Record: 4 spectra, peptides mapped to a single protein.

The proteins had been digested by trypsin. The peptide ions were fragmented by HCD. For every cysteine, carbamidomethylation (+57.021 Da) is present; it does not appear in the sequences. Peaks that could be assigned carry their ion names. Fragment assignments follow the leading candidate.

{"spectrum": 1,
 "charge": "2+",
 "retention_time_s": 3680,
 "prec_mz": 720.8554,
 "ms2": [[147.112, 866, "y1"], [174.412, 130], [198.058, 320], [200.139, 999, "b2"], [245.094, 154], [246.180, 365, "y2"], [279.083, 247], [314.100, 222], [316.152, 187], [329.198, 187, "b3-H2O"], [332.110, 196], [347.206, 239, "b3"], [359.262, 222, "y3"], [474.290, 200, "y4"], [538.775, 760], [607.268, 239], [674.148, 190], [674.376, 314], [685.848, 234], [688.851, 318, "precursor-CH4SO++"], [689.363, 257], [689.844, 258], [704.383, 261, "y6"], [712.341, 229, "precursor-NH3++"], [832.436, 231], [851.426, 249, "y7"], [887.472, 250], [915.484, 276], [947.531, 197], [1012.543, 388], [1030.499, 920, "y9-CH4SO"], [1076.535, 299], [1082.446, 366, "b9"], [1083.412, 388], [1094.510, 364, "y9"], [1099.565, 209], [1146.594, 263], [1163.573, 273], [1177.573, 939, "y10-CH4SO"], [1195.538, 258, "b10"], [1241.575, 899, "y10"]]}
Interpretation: AKFDQM[+15.9949]TEDLVK (very strong, 99%)

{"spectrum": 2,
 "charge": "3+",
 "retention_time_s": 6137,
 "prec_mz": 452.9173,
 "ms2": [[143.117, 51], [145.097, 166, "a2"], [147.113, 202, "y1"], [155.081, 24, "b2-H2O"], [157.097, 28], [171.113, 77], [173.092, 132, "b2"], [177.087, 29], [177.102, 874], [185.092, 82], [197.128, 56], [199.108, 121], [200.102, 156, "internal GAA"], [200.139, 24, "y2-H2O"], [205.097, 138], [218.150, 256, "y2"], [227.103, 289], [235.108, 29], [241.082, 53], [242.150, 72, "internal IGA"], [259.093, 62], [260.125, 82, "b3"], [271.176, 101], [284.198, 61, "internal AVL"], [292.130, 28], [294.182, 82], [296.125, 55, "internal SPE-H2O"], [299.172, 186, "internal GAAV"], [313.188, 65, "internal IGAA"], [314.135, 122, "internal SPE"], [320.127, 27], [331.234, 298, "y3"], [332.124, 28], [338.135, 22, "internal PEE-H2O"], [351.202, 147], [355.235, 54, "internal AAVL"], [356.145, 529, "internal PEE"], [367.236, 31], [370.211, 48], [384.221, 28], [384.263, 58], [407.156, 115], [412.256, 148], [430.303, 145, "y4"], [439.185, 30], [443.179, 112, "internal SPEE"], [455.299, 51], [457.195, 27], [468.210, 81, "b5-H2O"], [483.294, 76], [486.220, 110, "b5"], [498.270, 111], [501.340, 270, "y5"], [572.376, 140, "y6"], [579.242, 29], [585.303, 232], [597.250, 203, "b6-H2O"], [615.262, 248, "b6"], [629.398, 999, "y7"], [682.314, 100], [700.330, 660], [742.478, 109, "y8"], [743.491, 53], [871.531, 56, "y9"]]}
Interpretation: TASPEEIGAAVLAK (very strong, 99%)
Apparently also in the isolation window: GFDSFGFK/2 at m/z 452.71, with 205.097 is b2, 294.182 is y2, 320.127 is b3, 351.202 is y3, 407.156 is b4, 498.270 is y4, 585.303 is y5, 700.330 is y6

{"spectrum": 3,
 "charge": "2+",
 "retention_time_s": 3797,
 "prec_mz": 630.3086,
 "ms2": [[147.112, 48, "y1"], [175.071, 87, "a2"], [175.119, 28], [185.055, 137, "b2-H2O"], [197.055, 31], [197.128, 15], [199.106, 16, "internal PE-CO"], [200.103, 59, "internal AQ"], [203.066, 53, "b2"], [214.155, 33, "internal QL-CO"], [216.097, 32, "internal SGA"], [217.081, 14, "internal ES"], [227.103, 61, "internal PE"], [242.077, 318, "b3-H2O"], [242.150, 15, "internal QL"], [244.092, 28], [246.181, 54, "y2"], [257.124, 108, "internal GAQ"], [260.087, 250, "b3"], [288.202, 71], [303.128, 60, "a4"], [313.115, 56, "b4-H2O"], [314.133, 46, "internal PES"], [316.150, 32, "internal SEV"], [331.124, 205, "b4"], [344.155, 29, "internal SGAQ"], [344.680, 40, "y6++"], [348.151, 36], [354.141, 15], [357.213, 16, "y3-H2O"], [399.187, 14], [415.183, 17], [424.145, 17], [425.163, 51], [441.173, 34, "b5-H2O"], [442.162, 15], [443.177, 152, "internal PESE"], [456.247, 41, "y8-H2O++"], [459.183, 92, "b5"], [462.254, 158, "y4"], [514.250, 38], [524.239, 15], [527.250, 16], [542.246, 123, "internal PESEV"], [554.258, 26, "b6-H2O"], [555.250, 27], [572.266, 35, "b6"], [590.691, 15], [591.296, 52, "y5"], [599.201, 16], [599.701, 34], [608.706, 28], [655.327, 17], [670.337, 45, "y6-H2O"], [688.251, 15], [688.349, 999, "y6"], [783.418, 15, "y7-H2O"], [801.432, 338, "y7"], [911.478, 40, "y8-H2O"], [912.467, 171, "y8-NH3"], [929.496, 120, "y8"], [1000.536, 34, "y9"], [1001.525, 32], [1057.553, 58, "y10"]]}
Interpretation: DSGAQLPESEVK (very strong, 99%)

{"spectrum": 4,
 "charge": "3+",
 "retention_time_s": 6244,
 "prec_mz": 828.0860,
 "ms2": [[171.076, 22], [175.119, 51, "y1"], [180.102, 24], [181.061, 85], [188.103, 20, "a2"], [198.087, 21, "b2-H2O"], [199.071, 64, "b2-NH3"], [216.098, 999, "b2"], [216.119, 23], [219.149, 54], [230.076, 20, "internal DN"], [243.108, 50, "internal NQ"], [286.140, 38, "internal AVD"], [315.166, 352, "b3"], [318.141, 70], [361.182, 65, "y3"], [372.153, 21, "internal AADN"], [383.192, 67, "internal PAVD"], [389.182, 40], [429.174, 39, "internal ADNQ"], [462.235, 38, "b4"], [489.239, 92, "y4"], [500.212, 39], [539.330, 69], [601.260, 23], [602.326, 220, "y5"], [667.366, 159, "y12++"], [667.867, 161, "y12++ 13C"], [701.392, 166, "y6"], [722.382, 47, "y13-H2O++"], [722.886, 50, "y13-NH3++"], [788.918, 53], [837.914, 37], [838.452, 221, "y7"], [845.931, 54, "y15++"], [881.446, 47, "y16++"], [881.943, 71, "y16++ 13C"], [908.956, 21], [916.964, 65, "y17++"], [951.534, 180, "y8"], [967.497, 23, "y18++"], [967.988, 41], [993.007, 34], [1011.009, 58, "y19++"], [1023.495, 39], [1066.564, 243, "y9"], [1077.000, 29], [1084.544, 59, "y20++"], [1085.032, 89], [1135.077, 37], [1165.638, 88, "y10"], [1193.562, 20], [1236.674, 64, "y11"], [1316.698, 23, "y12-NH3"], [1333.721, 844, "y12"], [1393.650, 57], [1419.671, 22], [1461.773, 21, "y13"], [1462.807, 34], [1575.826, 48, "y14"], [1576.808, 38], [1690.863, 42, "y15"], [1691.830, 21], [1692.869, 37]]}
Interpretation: SQVFSTAADNQPAVDIHVLQGER (very strong, 99%)

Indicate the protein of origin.
Chaperone protein DnaK (dnaK, Q6MNF8, Bdellovibrio bacteriovorus).

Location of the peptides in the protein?
TASPEEIGAAVLAK (106-119), AKFDQMTEDLVK (295-306), SQVFSTAADNQPAVDIHVLQGER (415-437), DSGAQLPESEVK (544-555).

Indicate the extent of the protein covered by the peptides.
Sequence coverage: 61/637 residues, 10%.